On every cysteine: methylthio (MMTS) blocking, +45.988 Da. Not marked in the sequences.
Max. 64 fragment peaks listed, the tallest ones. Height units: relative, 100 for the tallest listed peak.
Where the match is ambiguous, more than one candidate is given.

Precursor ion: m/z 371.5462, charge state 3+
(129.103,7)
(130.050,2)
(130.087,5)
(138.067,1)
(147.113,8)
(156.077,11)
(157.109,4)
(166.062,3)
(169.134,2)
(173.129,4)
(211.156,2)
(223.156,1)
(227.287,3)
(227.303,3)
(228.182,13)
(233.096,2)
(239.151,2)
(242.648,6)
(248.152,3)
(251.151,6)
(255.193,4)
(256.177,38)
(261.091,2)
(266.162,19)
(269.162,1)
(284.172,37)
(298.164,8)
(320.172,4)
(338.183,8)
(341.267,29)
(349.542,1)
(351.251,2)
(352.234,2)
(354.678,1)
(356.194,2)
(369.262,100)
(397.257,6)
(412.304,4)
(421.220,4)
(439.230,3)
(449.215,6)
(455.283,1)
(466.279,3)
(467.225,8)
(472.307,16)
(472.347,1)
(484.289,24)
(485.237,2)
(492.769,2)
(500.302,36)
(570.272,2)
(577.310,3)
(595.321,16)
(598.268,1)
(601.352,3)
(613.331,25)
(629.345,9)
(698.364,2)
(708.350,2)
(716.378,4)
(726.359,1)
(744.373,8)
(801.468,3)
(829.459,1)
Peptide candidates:
1) RVLMESIHK | 99%
Formula: C48H85N15O13S
Precursor mass error: -0.4 ppm
Intensity explained: 86%
Observed mass: 1111.617 Da
Residues the ladder does not order: R1-V2
Fragment assignments:
129.103,y1-H2O
130.087,y1-NH3
147.113,y1
223.156,internal-IH-CO
228.182,a2
233.096,internal-ME-CO
239.151,b2-NH3
242.648,y4(2+)
251.151,internal-IH
256.177,b2
261.091,internal-ME
266.162,y2-H2O
284.172,y2
298.164,y5-H2O(2+)
320.172,internal-SIH-H2O
338.183,internal-SIH
341.267,a3
351.251,b3-H2O
352.234,b3-NH3
369.262,b3
397.257,y3
466.279,y4-H2O
467.225,internal-ESIH
472.307,a4
484.289,y4
500.302,b4
595.321,y5-H2O
601.352,a5
613.331,y5
629.345,b5
698.364,b6-H2O
716.378,b6
726.359,y6-H2O
744.373,y6
801.468,a7
829.459,b7

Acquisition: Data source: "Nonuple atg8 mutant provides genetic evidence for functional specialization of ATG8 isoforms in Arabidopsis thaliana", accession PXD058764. The analysed material came from Arabidopsis thaliana. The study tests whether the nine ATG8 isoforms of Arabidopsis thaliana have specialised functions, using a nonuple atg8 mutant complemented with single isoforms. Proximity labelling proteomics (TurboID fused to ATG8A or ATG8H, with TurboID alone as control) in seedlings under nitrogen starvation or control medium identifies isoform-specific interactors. Sample conditions: strain: Col-0; material: seedlings, 7-day-old; extract: streptavidin pull-down of biotinylated proteins, on-bead trypsin digest. The peptides result from digestion with trypsin. Mass spectrometer Orbitrap Exploris 480, fragmentation HCD.